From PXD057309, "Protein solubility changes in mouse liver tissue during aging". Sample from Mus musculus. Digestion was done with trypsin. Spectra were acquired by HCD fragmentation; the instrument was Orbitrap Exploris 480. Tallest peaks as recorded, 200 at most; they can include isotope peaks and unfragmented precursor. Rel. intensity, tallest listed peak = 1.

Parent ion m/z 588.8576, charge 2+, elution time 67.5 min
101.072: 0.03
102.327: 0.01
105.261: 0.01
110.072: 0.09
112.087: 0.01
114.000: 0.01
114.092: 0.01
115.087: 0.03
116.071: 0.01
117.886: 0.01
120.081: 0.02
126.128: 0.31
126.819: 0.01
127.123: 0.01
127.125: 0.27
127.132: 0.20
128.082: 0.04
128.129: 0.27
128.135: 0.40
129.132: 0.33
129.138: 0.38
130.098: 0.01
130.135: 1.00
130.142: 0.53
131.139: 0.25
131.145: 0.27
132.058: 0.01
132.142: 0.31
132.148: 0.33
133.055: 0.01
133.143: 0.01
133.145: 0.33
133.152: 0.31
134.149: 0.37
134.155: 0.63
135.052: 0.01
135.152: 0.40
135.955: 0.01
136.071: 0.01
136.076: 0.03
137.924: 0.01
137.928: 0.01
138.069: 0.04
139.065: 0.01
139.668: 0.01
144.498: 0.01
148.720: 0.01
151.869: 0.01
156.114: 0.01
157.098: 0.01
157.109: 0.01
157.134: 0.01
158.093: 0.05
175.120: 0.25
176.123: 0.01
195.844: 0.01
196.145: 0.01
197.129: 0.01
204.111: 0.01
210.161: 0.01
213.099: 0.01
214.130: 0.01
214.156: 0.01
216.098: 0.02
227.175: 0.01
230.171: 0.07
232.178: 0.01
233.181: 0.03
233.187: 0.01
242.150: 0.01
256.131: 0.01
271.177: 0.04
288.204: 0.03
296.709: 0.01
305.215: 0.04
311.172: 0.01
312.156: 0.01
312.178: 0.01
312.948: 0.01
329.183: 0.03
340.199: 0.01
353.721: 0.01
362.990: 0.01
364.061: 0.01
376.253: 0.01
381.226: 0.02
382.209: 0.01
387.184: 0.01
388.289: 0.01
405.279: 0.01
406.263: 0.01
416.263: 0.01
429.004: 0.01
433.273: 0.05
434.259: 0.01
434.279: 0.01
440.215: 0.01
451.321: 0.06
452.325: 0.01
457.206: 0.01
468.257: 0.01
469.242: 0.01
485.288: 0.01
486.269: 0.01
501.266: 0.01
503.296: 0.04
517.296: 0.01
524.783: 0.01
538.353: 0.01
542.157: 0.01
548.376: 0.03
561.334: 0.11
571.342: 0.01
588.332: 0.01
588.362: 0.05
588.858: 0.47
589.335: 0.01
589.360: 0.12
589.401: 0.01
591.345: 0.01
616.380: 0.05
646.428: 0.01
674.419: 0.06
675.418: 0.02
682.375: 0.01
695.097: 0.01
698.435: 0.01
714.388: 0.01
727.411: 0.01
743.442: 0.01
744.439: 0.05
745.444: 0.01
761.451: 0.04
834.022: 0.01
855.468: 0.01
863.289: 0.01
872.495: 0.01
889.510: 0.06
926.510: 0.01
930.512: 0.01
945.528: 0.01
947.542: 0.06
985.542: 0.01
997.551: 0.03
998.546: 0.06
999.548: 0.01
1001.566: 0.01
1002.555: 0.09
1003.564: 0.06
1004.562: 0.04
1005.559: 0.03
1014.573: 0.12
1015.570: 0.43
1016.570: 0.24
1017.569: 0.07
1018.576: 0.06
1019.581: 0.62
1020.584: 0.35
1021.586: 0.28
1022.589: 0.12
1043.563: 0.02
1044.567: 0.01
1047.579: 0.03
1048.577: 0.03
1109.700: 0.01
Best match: (tmtpro)-QQISQLR
Reliability: 99%
Molecular formula: C44[13C]7H90N14[15N]2O15 | Theoretical neutral mass: 1175.6947 Da | Backbone bonds with an ion: 6 of 6 | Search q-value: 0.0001 | Protein: Antiviral innate immune response effector IFIT1 (Ifit1, Q64282) | Species: Mus musculus
Peak assignments: 175.120 = y1 | 288.204 = y2 | 416.263 = y3 | 503.296 = y4 | 616.380 = y5 | 744.439 = y6 | 433.273 = b1 | 561.334 = b2 | 674.419 = b3 | 761.451 = b4 | 889.510 = b5 | 157.109 = y1-H2O | 158.093 = y1-NH3 | 271.177 = y2-NH3 | 485.288 = y4-H2O | 486.269 = y4-NH3 | 727.411 = y6-NH3 | 743.442 = b4-H2O | 405.279 = a1 | 646.428 = a3 | 588.858 = prec 2+ | 311.172 = internal QIS-H2O | 329.183 = internal QIS | 101.072 = immonium Q | 112.087 = immonium R-NH3 | 305.215 = intact tag | 126.128 = tag reporter | 127.123 = tag reporter | 127.125 = tag reporter | 127.132 = tag reporter | 128.129 = tag reporter | 128.135 = tag reporter | 129.132 = tag reporter | 129.138 = tag reporter | 130.135 = tag reporter | 130.142 = tag reporter | 131.139 = tag reporter | 131.145 = tag reporter | 132.142 = tag reporter | 132.148 = tag reporter | 133.143 = tag reporter | 133.145 = tag reporter | 133.152 = tag reporter | 134.149 = tag reporter | 134.155 = tag reporter | 135.152 = tag reporter | 176.123 = y1 M+1 | 434.279 = b1 M+1 | 589.360 = prec 2+ M+1 | 675.418 = b3 M+1 | 745.444 = y6 M+1